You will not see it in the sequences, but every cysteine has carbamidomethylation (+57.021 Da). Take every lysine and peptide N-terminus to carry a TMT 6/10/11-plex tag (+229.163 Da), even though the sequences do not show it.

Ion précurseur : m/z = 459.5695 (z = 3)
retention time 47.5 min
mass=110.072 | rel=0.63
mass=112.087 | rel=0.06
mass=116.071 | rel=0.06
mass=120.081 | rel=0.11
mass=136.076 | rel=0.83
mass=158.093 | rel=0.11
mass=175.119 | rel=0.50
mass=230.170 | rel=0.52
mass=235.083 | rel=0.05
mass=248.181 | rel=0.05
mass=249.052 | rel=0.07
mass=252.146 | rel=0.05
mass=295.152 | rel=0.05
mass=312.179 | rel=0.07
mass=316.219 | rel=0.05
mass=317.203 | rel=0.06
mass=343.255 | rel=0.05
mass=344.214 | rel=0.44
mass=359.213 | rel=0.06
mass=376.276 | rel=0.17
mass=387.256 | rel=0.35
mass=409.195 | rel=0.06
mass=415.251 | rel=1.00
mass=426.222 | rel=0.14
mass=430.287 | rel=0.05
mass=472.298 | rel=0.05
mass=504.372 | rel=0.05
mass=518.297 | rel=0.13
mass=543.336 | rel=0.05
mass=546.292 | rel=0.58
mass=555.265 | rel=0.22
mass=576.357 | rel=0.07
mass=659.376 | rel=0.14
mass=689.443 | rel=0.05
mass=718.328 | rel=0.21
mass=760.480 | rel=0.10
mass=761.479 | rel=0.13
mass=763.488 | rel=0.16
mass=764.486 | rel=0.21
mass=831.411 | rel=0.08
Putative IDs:
#1 NAMLYENHR (confidence 99%)
Chemical formula: C56[13C]4H94N17[15N]O17S
Mass error: -0.2 ppm
Share of listed intensity explained: 79%
Bonds covered: 8 of 8
Source protein: Ciz1 zinc finger protein, isoform A (Ciz1, Q9VT61)
Precursor neutral mass: 1375.687 Da
Fragment ions: 110.072 immonium H, 112.087 immonium R-NH3, 136.076 immonium Y, 158.093 y1-NH3, 175.119 y1, 230.170 cleaved tag, 295.152 y2-NH3, 312.179 y2, 316.219 a1, 344.214 b1, 387.256 a2, 409.195 y3-NH3, 415.251 b2, 426.222 y3, 518.297 a3, 546.292 b3, 555.265 y4, 659.376 b4, 718.328 y5, 831.411 y6

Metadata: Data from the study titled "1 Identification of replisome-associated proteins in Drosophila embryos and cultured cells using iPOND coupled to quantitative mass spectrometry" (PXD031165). The biological source of the sample is Drosophila melanogaster. iPOND (isolation of proteins on nascent DNA) coupled to TMT quantitative proteomics was used to identify replication fork-associated proteins in post-MZT Drosophila embryos and cultured S2 cells. EdU pulse-labelled samples were compared with thymidine chase controls across biological replicates multiplexed in one TMT experiment per system. Conditions of this sample: extract: iPOND streptavidin pull-down of EdU-labelled nascent chromatin; multiplexed conditions: EdU pulse and thymidine chase replicates. Digest: trypsin. The method of fragmentation was HCD.